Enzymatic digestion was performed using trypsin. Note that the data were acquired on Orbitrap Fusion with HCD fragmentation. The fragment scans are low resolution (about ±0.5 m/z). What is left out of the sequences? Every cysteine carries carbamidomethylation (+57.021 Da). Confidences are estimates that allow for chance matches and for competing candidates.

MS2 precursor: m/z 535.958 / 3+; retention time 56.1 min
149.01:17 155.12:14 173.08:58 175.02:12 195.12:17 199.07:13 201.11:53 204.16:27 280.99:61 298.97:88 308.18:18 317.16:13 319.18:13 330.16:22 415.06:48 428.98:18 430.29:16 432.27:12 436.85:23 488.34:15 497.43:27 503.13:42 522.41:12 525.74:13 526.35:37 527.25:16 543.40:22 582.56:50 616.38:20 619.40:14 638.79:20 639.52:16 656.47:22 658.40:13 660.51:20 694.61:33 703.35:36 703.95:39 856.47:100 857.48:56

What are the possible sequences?
AEEILGHPVEVISGR (confidence 99%)

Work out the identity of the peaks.
173.08 a2, 175.02 y1, 201.11 b2, 319.18 y3, 330.16 b3, 428.98 y8^2, 432.27 y4, 488.34 y9-H2O^2, 497.43 y9^2, 525.74 y10^2, 582.56 y11^2, 638.79 y12^2, 660.51 y6, 703.35 y13^2, 856.47 y8, 857.48 y8 isotope

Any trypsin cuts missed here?
Missed sites: 0.

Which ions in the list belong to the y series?
y1, y3, y4, y6, y8, y9, y10, y11, y12 and y13.

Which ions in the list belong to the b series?
b2 and b3.